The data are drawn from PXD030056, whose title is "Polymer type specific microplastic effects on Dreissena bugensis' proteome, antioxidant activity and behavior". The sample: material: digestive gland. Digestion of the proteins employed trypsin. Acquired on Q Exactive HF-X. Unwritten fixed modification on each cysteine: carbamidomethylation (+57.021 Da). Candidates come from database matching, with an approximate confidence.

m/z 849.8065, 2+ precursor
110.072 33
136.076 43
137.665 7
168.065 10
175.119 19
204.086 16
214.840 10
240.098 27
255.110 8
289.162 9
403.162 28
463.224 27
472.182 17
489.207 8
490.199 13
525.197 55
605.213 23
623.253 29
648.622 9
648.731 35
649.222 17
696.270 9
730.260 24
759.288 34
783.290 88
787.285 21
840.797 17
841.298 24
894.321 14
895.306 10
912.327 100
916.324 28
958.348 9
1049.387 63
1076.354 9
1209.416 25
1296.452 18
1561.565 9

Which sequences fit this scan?
[Gln->pyro-Glu]-QQYSCHECCSSNR [0.99]

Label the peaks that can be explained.
912.327 is y7; 783.290 is y6; 1049.387 is y8; 525.197 is y8++; 136.076 is Imm-Y; 648.731 is y10++; 759.288 is a6; 110.072 is Imm-H; 623.253 is y5; 403.162 is b3; 916.324 is b7; 240.098 is b2; 463.224 is y4; 1209.416 is y9; 730.260 is y11++; 841.298 is parent-NH3++; 605.213 is y9++; 787.285 is b6; 175.119 is y1; 1296.452 is y10; 472.182 is b4-H2O; 840.797 is parent-H2O++; 894.321 is y7-H2O; 490.199 is b4; 895.306 is y7-NH3; 289.162 is y2; 1076.354 is b8

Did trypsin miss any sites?
No site was missed.

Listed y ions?
y1, y2, y4, y5, y6, y7, y8, y9, y10 and y11.

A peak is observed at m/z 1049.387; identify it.
m/z 1049.387 = y8; the last 8 residues (HECCSSNR), charge 1+.